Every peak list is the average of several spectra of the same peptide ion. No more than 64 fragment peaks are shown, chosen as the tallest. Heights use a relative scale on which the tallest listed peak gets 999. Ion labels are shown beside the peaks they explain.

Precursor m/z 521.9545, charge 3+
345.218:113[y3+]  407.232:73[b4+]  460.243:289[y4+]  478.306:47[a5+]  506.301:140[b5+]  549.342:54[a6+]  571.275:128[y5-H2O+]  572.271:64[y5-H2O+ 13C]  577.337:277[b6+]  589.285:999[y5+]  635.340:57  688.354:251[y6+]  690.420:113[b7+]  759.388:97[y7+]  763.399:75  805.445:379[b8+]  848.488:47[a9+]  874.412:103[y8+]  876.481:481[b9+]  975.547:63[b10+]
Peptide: GLVHVAIDAVEDAVR (very high)
Modified residues: none
Monoisotopic mass: 1562.8417 Da
Bonds covered: 9 of 14
Order not fixed by the main ion series: G1-H4, A13-R15

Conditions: The specimen is from Zea mays. For these spectra the fragmentation method was CID.